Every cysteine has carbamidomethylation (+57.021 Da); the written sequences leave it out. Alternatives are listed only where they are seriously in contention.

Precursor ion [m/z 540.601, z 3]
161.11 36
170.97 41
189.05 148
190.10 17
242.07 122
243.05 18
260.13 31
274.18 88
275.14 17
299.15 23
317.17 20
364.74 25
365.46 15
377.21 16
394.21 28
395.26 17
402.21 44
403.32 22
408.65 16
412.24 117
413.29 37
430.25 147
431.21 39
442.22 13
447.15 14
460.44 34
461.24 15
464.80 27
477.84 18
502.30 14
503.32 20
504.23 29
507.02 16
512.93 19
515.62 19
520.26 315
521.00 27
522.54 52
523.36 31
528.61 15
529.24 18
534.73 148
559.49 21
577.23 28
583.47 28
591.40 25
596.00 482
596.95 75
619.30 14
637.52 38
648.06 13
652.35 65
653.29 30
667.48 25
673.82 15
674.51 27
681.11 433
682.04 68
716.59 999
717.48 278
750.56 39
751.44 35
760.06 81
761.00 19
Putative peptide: TSAGLFDLSHMGEVR (confident)
Modifications: none
Chemical formula: C69H110N20O23S
Protein: Aminomethyltransferase (gcvT, U1FAV6)
Protein positions: 46-60
Species: Cutibacterium granulosum
Neutral mass: 1618.781 Da
Fragment ions:
161.11 36 a2
170.97 41 unknown
189.05 148 b2
190.10 17 unknown
242.07 122 b3-18
243.05 18 unknown
260.13 31 b3
274.18 88 y2
275.14 17 unknown
299.15 23 b4-18
317.17 20 b4
364.74 25 unknown
365.46 15 unknown
377.21 16 unknown
394.21 28 unknown
395.26 17 unknown
402.21 44 unknown
403.32 22 unknown
408.65 16 unknown
412.24 117 b5-18
413.29 37 b5-18 13C
430.25 147 b5
431.21 39 b5 13C
442.22 13 unknown
447.15 14 unknown
460.44 34 y4
461.24 15 unknown
464.80 27 y8^2
477.84 18 unknown
502.30 14 unknown
503.32 20 unknown
504.23 29 unknown
507.02 16 unknown
512.93 19 unknown
515.62 19 unknown
520.26 315 unknown
521.00 27 unknown
522.54 52 unknown
523.36 31 unknown
528.61 15 unknown
529.24 18 unknown
534.73 148 prec-18^3
559.49 21 unknown
577.23 28 b6
583.47 28 unknown
591.40 25 y5
596.00 482 y10^2
596.95 75 unknown
619.30 14 unknown
637.52 38 unknown
648.06 13 unknown
652.35 65 y11^2
653.29 30 unknown
667.48 25 unknown
673.82 15 unknown
674.51 27 unknown
681.11 433 y12^2
682.04 68 unknown
716.59 999 y13^2
717.48 278 unknown
750.56 39 unknown
751.44 35 unknown
760.06 81 y14^2
761.00 19 unknown

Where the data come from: In terms of species, the sample is from Cutibacterium granulosum DSM 20700. The protease used was trypsin. The instrument in this experiment was Orbitrap Fusion Lumos; ions were fragmented by CID. MS2 resolution: low (0.5 m/z tolerance).